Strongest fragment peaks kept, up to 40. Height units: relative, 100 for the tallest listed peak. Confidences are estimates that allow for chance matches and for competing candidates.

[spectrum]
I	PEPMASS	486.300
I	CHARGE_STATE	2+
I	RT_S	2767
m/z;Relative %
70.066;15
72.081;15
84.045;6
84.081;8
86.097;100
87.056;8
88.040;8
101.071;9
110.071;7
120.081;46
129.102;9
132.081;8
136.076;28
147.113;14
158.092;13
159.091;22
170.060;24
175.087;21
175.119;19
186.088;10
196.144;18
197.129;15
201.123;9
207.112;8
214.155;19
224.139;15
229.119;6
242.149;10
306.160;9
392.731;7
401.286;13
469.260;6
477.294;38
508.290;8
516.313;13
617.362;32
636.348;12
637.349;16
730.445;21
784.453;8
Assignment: QLITDIIR (prob. 99%)
Intensity explained: 49%; Cleavages seen: 5 of 7; Source protein: K Homology domain-containing protein (PSYICH_LOCUS3491, A0A9P0CEI0); Location: 154-161; Protein's organism: Psylliodes chrysocephalus; Order not shown by the fragments: Q1-L2
What each peak is: 84.045 is Imm-Q-NH3, 86.097 is Imm-L/I, 88.040 is Imm-D, 101.071 is a1+, 158.092 is y1-NH3+, 175.119 is y1+, 201.123 is DI-CO internal, 214.155 is a2+, 224.139 is b2-H2O+, 229.119 is DI internal, 242.149 is b2+, 401.286 is y3+, 477.294 is precursor-H2O++, 516.313 is y4+, 617.362 is y5+, 730.445 is y6+

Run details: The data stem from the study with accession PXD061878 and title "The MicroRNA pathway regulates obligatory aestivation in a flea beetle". The sample material stems from Psylliodes chrysocephalus. Recorded for this sample: material: whole body, adult females (pool of 4). The sample was digested using trypsin. Instrument used: Q Exactive. Fragmentation used: HCD.